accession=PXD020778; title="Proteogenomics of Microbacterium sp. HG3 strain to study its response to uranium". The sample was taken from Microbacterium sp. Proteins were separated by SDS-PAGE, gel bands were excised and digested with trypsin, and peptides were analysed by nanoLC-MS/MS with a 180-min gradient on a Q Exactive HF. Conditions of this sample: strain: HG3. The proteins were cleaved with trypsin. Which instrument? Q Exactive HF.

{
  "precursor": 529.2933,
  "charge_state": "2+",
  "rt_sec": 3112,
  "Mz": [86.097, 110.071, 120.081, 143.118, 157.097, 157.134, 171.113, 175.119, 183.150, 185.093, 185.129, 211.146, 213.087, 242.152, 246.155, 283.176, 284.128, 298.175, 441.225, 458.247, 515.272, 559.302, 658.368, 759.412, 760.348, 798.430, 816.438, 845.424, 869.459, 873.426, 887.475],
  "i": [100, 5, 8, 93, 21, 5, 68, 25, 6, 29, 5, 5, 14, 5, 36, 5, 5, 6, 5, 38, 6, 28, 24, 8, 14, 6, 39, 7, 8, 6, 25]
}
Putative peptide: GLAGTVTPWR (99%)
Modifications: none | Molecular formula: C48H76N14O13 | Monoisotopic mass: 1056.5716 Da | Precursor error: +0.4 ppm | Matched intensity: 75% | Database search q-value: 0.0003 | Measured neutral mass: 1056.572 Da | Order not fixed by the main ion series: G1-L2, P8-W9
Peaks accounted for: {"86.097": "immonium L/I", "143.118": "a2+", "157.134": "LA-CO internal", "171.113": "b2+", "175.119": "y1+", "185.129": "LA internal", "242.152": "b3+", "298.175": "VTP internal", "441.225": "y3-NH3+", "458.247": "y3+", "559.302": "y4+", "658.368": "y5+", "759.412": "y6+", "798.430": "y7-H2O+", "816.438": "y7+", "869.459": "y8-H2O+", "887.475": "y8+"}